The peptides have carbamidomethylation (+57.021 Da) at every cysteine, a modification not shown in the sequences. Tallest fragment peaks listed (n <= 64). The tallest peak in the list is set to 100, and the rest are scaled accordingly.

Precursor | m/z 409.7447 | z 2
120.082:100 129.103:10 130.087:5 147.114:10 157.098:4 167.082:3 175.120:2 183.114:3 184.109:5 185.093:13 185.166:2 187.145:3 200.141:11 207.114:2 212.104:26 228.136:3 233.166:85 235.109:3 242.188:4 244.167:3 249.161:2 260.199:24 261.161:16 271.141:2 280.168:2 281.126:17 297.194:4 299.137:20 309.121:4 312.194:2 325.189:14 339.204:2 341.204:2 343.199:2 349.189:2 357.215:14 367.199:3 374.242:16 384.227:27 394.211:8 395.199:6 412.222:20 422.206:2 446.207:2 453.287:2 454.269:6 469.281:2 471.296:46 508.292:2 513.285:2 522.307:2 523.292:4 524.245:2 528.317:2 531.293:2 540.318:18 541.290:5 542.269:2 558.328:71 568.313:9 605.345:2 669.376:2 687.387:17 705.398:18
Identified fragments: y1 at 147.114, y2 at 260.199, y3 at 374.242, y4 at 471.296, y5 at 558.328, y6 at 705.398, b2 at 261.161, y1-H2O at 129.103, y1-NH3 at 130.087, y2-H2O at 242.188, y3-NH3 at 357.215, y4-H2O at 453.287, y4-NH3 at 454.269, y5-H2O at 540.318, y6-H2O at 687.387, b5-NH3 at 542.269, a2 at 233.166, SP-CO internal at 157.098, SP-H2O internal at 167.082, PN-CO internal at 184.109, SP internal at 185.093, NI-CO internal at 200.141, FS-CO internal at 207.114, PN internal at 212.104, NI internal at 228.136, FS internal at 235.109, SPN-H2O internal at 281.126, SPN internal at 299.137, PNI internal at 325.189, SPNI internal at 412.222, FSPN internal at 446.207, immonium F at 120.082
Candidate: LFSPNIK (confident, 99%)
Chemical formula: C39H63N9O10
Calculated mass: 817.4698 Da
Precursor error: +6.2 ppm
Explained intensity: 84%
Source protein: Protein MON2 homolog (MON2, Q7Z3U7)
Residues: 282-288
Organism: Homo sapiens
Precursor neutral mass: 817.475 Da
Residues the ladder does not order: none

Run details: The sample was prepared from Homo sapiens. Protease: trypsin. The fragmentation method was HCD.